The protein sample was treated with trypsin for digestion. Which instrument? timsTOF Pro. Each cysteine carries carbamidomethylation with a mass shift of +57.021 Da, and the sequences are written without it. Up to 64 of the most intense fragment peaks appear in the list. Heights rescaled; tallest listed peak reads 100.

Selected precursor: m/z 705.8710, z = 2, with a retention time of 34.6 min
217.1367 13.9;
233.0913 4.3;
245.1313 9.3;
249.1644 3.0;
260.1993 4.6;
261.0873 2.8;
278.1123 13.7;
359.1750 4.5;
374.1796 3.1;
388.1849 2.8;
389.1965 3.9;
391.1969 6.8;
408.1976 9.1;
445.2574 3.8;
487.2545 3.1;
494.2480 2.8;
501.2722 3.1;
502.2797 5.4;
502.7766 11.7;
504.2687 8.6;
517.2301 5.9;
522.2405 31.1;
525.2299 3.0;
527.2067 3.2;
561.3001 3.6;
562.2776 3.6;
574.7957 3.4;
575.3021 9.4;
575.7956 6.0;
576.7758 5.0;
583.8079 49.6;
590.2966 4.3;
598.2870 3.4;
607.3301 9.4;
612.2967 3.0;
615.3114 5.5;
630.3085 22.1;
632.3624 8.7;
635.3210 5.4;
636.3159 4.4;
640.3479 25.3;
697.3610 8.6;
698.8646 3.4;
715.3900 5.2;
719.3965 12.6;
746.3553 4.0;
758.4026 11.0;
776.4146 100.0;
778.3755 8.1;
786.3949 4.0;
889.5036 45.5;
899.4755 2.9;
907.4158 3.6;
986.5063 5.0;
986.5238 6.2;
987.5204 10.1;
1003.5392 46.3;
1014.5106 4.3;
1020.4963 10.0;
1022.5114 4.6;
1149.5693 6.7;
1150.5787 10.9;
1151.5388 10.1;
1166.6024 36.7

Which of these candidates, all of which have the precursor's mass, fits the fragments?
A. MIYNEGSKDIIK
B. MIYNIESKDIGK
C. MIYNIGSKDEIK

Answer: C (MIYNIGSKDEIK). The number of matched b and y ions is 12 for A, 12 for B and 18 for C.

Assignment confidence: high
Peaks accounted for: 217.1367 = a2+, 245.1313 = b2+, 260.1993 = y2+, 278.1123 = int(YN), 388.1849 = int(GSKD), 391.1969 = int(IYN), 408.1976 = b3+, 445.2574 = y8++, 494.2480 = a4+, 502.2797 = y9++, 504.2687 = y4+, 522.2405 = b4+, 574.7957 = y10-H2O++, 575.3021 = y10-NH3++, 583.8079 = y10++, 607.3301 = a5+, 632.3624 = y5+, 635.3210 = b5+, 640.3479 = y11++, 697.3610 = parent-NH3++, 719.3965 = y6+, 758.4026 = y7-H2O+, 776.4146 = y7+, 889.5036 = y8+, 986.5238 = y9-NH3+, 1003.5392 = y9+, 1022.5114 = b9+, 1149.5693 = y10-NH3+, 1151.5388 = b10+, 1166.6024 = y10+